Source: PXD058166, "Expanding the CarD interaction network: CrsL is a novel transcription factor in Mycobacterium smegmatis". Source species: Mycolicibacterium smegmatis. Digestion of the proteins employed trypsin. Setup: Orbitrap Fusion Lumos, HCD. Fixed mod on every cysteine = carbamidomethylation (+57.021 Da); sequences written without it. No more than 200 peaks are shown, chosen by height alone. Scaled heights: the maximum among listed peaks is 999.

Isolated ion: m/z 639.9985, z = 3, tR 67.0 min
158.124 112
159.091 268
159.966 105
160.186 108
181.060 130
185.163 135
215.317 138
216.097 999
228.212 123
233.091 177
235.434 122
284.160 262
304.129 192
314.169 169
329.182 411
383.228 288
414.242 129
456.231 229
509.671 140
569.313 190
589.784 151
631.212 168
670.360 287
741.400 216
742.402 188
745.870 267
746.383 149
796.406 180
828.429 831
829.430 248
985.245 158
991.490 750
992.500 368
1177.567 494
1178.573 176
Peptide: TNLVEALWYSATLGSHR
Probability correct: 0.99
Modifications: none | Bonds covered: 8 of 16 | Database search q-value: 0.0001 | Protein: DNA replication and repair protein RecF (recF, A0QND8) | Protein positions: 37-53 | Taxon: Mycolicibacterium smegmatis | Precursor neutral mass: 1916.974 Da
Peaks accounted for: b2+ at 216.097, y8+ at 828.429, y9+ at 991.490, b3+ at 329.182, y9+ isotope at 992.500, y6+ at 670.360, imm. W at 159.091, y13++ at 745.870, y8+ isotope at 829.430, y4+ at 456.231, y5+ at 569.313, internal-EAL at 314.169